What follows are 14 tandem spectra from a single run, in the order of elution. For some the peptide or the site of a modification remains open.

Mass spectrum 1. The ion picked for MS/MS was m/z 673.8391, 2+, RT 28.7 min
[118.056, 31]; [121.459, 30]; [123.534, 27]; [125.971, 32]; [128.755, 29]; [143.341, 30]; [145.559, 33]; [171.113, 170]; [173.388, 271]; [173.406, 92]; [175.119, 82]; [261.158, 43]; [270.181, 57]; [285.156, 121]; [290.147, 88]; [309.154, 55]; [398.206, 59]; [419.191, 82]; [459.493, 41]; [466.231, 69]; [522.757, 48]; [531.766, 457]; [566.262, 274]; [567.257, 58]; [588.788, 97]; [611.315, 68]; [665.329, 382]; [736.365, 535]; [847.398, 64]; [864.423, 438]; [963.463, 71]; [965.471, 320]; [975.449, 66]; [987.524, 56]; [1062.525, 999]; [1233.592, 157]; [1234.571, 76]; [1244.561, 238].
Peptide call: LGNPTQAVFEDR (confidence 0.99)
Calculated mass: 1345.6626 Da
Backbone bonds with an ion: 11 of 11
Labelled peaks: 175.119 (y1); 290.147 (y2); 419.191 (y3); 566.262 (y4); 665.329 (y5); 736.365 (y6); 864.423 (y7); 965.471 (y8); 1062.525 (y9); 531.766 (y9^2+); 588.788 (y10^2+); 1233.592 (y11); 171.113 (b2); 285.156 (b3); 611.315 (b6); 847.398 (y7-NH3); 522.757 (y9-H2O^2+); 466.231 (b5-NH3); 398.206 (int(PTQA))

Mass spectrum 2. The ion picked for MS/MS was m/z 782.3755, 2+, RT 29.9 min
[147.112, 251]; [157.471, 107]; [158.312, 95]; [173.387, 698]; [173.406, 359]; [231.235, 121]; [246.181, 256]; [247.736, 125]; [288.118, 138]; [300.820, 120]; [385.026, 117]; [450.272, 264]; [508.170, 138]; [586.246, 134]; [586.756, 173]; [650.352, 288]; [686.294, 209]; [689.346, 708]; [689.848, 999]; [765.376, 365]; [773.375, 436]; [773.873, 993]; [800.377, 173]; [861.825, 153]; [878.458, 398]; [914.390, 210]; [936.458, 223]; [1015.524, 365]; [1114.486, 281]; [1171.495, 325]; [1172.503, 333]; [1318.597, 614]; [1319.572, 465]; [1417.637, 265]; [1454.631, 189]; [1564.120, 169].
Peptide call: ADTFNHLDAEGFVK (confidence 0.99)
Calculated mass: 1562.7365 Da
Backbone bonds with an ion: 10 of 13
Labelled peaks: 147.112 (y1); 246.181 (y2); 450.272 (y4); 650.352 (y6); 765.376 (y7); 878.458 (y8); 1015.524 (y9); 689.346 (y12^2+); 288.118 (b3); 686.294 (b6); 914.390 (b8); 1114.486 (b10); 1171.495 (b11); 586.246 (b11^2+); 1417.637 (b13); 773.375 (precursor-H2O^2+); 773.873 (precursor-NH3^2+); 689.848 (y12^2+ 13C); 1172.503 (b11 13C)

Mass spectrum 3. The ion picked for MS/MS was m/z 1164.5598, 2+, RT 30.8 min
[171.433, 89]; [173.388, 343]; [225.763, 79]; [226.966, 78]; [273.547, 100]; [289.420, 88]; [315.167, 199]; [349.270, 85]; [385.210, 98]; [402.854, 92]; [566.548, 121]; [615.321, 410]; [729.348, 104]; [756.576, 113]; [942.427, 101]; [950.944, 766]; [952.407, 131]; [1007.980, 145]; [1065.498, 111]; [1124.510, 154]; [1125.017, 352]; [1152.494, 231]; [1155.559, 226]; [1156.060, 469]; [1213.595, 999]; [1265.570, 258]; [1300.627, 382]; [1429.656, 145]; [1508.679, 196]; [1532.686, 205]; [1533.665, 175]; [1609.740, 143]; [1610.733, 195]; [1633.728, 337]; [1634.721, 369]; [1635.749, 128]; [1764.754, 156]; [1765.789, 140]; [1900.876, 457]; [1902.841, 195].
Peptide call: SLNLPGHTSGVIAESSMDEVER (confidence 0.90)
Calculated mass: 2327.1063 Da
Backbone bonds with an ion: 6 of 21
Labelled peaks: 952.407 (y8); 1152.494 (y10); 1265.570 (y11); 1609.740 (y15); 1900.876 (y18); 950.944 (y18^2+); 315.167 (b3); 942.427 (y18-NH3^2+); 1155.559 (precursor-H2O^2+); 1156.060 (precursor-NH3^2+); 1610.733 (y15 13C)

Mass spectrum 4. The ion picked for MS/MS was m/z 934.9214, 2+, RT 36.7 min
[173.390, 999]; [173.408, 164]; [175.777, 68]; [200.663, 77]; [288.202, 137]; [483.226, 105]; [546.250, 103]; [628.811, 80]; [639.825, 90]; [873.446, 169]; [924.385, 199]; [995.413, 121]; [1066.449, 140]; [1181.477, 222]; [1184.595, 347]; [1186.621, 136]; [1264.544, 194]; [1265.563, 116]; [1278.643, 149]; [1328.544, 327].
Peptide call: ELANIFDAADGSDM[+15.9949]DIR (confidence 0.90)
Calculated mass: 1867.8258 Da
Backbone bonds with an ion: 5 of 16
Labelled peaks: 288.202 (y2); 995.413 (y9); 1066.449 (y10); 1181.477 (y11); 1328.544 (y12); 1264.544 (y12-CH4SO)

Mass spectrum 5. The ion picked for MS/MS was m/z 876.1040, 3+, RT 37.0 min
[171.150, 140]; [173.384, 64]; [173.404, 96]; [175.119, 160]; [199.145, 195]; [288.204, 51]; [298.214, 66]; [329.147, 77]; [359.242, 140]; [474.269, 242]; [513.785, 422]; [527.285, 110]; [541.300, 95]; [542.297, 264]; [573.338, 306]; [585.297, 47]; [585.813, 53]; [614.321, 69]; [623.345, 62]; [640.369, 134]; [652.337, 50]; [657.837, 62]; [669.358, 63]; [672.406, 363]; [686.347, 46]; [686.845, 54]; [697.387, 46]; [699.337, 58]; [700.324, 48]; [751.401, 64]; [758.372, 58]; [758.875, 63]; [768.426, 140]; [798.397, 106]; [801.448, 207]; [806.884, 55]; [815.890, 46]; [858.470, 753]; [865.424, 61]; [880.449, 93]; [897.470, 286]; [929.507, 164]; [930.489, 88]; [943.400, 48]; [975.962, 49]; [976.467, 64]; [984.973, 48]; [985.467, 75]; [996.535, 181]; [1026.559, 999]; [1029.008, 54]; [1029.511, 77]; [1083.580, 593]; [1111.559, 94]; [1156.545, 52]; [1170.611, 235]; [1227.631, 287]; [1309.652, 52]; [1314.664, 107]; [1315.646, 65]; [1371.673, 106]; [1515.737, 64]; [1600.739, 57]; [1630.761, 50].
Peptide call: VVVNDLGAEVDGSGSGSGPAGEVVDAIR (confidence 0.99)
Calculated mass: 2625.2882 Da
Backbone bonds with an ion: 24 of 27
Labelled peaks: 175.119 (y1); 288.204 (y2); 359.242 (y3); 474.269 (y4); 573.338 (y5); 672.406 (y6); 801.448 (y7); 858.470 (y8); 929.507 (y9); 1026.559 (y10); 513.785 (y10^2+); 1083.580 (y11); 542.297 (y11^2+); 1170.611 (y12); 585.813 (y12^2+); 1227.631 (y13); 614.321 (y13^2+); 1314.664 (y14); 657.837 (y14^2+); 1371.673 (y15); 686.347 (y15^2+); 1515.737 (y17); 758.372 (y17^2+); 1630.761 (y18); 815.890 (y18^2+); 865.424 (y19^2+); 199.145 (b2); 298.214 (b3); 527.285 (b5); 640.369 (b6); 697.387 (b7); 768.426 (b8); 897.470 (b9); 996.535 (b10); 1111.559 (b11); 1600.739 (b18); 806.884 (y18-H2O^2+); 984.973 (y22-H2O^2+); 985.467 (y22-NH3^2+); 1156.545 (y25-NH3^2+); 623.345 (b6-NH3); 751.401 (b8-NH3); 880.449 (b9-NH3); 171.150 (a2); 329.147 (int(VND)); 686.845 (y15^2+ 13C); 758.875 (y17^2+ 13C)

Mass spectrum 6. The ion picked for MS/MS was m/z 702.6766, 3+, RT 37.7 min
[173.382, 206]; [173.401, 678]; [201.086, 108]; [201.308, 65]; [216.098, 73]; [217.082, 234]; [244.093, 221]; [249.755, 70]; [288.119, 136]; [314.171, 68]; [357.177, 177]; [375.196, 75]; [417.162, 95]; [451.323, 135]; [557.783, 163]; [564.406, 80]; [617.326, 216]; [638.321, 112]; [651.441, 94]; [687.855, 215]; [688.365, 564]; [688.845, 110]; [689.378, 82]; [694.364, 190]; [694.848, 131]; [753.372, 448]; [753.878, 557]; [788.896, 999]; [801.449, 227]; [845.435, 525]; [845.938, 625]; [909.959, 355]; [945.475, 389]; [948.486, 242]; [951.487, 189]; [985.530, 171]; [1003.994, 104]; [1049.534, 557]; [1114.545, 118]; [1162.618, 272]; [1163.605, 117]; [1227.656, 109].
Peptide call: TDAELAMVTEELDRVNGSR (confidence 0.90)
Calculated mass: 2105.0059 Da
Backbone bonds with an ion: 7 of 18
Labelled peaks: 638.321 (y11^2+); 687.855 (y12^2+); 753.372 (y13^2+); 788.896 (y14^2+); 845.435 (y15^2+); 909.959 (y16^2+); 945.475 (y17^2+); 217.082 (b2); 288.119 (b3); 417.162 (b4); 314.171 (int(AEL)); 753.878 (y13^2+ 13C); 845.938 (y15^2+ 13C)

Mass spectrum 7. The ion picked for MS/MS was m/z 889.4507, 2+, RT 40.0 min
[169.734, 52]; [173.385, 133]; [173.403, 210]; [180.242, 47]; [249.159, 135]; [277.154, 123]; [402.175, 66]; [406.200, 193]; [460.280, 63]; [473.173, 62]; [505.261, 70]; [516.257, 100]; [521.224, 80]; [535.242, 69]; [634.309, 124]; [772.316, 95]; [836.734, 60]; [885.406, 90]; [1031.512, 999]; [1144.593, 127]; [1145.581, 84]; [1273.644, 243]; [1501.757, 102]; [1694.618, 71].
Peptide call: IYEVEIPMEDVAEIK (confidence 0.90)
Calculated mass: 1776.8856 Da
Backbone bonds with an ion: 6 of 14
Labelled peaks: 460.280 (y4); 1031.512 (y9); 516.257 (y9^2+); 1144.593 (y10); 1273.644 (y11); 1501.757 (y13); 277.154 (b2); 406.200 (b3); 505.261 (b4); 634.309 (b5); 249.159 (a2); 473.173 (int(PMED)); 521.224 (int(YEVE))

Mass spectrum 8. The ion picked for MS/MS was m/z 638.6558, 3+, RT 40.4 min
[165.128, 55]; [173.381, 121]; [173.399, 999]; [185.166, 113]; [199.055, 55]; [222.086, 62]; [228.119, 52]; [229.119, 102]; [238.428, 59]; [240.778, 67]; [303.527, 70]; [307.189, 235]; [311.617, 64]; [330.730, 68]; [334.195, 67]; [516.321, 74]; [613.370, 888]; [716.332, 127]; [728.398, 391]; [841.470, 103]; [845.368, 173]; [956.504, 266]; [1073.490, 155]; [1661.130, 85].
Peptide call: VIDMAADELDIDPVEIR (confidence 0.90)
Calculated mass: 1912.9452 Da
Backbone bonds with an ion: 7 of 16
Labelled peaks: 516.321 (y4); 613.370 (y5); 307.189 (y5^2+); 728.398 (y6); 841.470 (y7); 956.504 (y8); 716.332 (b7); 845.368 (b8); 1073.490 (b10); 185.166 (a2); 229.119 (int(ID))

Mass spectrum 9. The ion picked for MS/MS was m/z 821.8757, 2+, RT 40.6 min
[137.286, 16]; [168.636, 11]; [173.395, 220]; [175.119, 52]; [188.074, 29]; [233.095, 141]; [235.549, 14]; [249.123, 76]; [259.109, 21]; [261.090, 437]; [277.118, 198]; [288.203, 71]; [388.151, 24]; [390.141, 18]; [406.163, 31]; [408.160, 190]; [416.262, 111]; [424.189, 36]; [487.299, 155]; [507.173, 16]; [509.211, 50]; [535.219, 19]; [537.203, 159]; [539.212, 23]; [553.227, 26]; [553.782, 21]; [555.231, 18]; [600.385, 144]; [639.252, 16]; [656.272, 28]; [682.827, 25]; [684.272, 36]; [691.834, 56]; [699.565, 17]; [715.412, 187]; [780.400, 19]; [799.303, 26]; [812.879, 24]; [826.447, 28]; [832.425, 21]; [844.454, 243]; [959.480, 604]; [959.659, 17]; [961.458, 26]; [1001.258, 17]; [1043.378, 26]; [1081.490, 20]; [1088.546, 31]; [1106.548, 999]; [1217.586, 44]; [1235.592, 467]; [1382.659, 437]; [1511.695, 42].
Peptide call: MEFEFDEDLAQLR (confidence 0.99)
Calculated mass: 1641.7345 Da
Backbone bonds with an ion: 12 of 12
Labelled peaks: 175.119 (y1); 288.203 (y2); 416.262 (y3); 487.299 (y4); 600.385 (y5); 715.412 (y6); 844.454 (y7); 959.480 (y8); 1106.548 (y9); 553.782 (y9^2+); 1235.592 (y10); 1382.659 (y11); 691.834 (y11^2+); 1511.695 (y12); 261.090 (b2); 408.160 (b3); 537.203 (b4); 684.272 (b5); 799.303 (b6); 1043.378 (b8); 826.447 (y7-H2O); 1088.546 (y9-H2O); 1217.586 (y10-H2O); 682.827 (y11-H2O^2+); 233.095 (a2); 656.272 (a5); 812.879 (precursor-H2O^2+); 249.123 (int(EF-CO)); 259.109 (int(EF-H2O)); 277.118 (int(EF)); 388.151 (int(EFE-H2O)); 406.163 (int(EFE)); 424.189 (int(FEF)); 507.173 (int(FDED)); 539.212 (int(FEFD)); 553.227 (int(EFEF))

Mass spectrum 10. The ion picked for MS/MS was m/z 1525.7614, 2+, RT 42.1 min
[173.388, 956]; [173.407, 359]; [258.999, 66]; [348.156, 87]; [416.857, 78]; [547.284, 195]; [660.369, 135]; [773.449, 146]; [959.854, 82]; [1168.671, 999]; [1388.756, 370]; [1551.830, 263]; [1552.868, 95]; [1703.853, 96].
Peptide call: TYTLVNTGSTSC[+57.0215]TLYGYPGLQLLGASGQK (confidence 0.60)
Labelled peaks: 547.284 (y6); 660.369 (y7); 773.449 (y8); 1168.671 (y12); 1388.756 (y14); 1551.830 (y15); 348.156 (b3-H2O)

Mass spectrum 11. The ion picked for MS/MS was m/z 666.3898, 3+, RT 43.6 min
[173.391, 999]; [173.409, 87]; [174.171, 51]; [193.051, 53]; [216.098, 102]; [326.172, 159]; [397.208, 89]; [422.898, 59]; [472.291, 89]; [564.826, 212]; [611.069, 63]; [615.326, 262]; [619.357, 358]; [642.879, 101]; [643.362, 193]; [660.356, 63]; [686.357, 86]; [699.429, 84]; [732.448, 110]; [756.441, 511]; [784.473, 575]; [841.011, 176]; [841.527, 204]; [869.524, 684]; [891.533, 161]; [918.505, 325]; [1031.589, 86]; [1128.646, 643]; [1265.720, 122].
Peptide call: RTNTIGIIPIDAIFSPIR (confidence 0.90)
Calculated mass: 1996.1469 Da
Backbone bonds with an ion: 8 of 17
Labelled peaks: 472.291 (y4); 619.357 (y5); 732.448 (y6); 918.505 (y8); 1031.589 (y9); 1128.646 (y10); 564.826 (y10^2+); 643.362 (b6); 756.441 (b7); 869.524 (b8); 1265.720 (b12); 841.527 (a8); 216.098 (int(TN)); 326.172 (int(PID)); 397.208 (int(PIDA))

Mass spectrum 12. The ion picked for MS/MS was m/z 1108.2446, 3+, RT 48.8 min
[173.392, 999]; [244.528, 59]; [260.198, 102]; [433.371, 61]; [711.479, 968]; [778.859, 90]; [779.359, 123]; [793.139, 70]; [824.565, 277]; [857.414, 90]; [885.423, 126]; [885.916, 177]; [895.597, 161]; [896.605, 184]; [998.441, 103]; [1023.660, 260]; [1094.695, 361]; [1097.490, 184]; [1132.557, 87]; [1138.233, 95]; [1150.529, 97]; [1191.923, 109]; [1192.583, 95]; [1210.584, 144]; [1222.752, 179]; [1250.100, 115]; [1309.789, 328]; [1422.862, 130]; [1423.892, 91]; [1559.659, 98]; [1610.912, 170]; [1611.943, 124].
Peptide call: AM[+15.9949]TTFSSQQVLM[+15.9949]QAGVGMLSQAQALPQLILK (confidence 0.85)
Calculated mass: 3321.7135 Da
Backbone bonds with an ion: 12 of 30
Labelled peaks: 260.198 (y2); 711.479 (y6); 824.565 (y7); 895.597 (y8); 1023.660 (y9); 1094.695 (y10); 1222.752 (y11); 1309.789 (y12); 1422.862 (y13); 998.441 (b9); 1097.490 (b10); 1210.584 (b11); 1192.583 (b11-H2O); 896.605 (y8 13C)

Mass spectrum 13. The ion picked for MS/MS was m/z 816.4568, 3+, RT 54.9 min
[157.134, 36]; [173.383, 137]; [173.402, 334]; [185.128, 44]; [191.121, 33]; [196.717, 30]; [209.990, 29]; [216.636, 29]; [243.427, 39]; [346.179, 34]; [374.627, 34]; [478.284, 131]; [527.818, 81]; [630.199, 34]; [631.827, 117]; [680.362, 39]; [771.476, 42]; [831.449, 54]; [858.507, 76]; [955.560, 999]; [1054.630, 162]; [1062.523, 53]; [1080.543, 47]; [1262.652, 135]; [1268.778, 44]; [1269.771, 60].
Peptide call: AIAQDALFSYVTIVPSAIGELIR (confidence 0.90)
Calculated mass: 2446.3472 Da
Backbone bonds with an ion: 6 of 22
Labelled peaks: 771.476 (y7); 858.507 (y8); 955.560 (y9); 478.284 (y9^2+); 1054.630 (y10); 527.818 (y10^2+); 185.128 (b2); 1080.543 (b10); 1062.523 (b10-H2O); 1262.652 (b12-H2O); 157.134 (a2)

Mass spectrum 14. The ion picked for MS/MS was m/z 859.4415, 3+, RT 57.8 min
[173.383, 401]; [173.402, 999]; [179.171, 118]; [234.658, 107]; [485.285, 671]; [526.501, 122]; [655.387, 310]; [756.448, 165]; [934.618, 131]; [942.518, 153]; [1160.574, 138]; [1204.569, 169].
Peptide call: YGVVDEEVIAEVLAM[+15.9949]WTGIPVNR (confidence 0.90)
Calculated mass: 2575.2992 Da
Backbone bonds with an ion: 6 of 22
Labelled peaks: 485.285 (y4); 655.387 (y6); 756.448 (y7); 942.518 (y8); 1160.574 (y10); 1204.569 (b11)

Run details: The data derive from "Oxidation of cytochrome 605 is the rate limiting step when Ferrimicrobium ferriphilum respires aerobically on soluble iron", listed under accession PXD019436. Organism(s): Ferrimicrobium acidiphilum DSM 19497. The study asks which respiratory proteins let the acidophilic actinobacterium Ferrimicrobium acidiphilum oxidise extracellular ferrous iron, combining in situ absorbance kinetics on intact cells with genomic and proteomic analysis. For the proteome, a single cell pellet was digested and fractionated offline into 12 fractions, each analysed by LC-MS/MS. Recorded for this sample: run type: fraction series; strain: DSM 19497; material: cells; fraction: basic reverse phase fraction 07. The peptides result from digestion with trypsin. Acquired on Orbitrap Fusion with HCD.